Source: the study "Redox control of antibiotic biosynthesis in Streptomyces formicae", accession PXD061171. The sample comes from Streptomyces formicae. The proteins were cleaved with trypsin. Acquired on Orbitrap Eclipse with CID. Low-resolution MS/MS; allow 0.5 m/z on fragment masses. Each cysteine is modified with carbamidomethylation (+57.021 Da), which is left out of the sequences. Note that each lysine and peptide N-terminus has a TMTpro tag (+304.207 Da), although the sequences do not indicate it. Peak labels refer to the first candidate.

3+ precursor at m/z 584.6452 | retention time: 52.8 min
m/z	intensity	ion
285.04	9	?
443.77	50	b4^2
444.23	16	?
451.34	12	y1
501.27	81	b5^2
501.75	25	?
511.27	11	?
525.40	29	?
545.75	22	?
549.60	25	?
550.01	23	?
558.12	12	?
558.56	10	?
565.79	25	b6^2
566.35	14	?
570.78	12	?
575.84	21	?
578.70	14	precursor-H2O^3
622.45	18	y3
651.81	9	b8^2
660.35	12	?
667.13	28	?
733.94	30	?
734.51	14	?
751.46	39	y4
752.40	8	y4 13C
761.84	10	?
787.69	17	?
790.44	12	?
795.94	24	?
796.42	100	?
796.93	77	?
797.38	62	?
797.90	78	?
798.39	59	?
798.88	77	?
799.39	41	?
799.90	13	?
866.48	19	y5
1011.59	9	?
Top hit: YRFDDEGNK, 0.99
Modified residues: only the fixed ones | Chemical formula: C65[13C]14H120N16[15N]4O24 | Bonds covered: 4 of 8 | Organism: Streptomyces formicae | Order not shown by the fragments: Y1-D4, G7-N8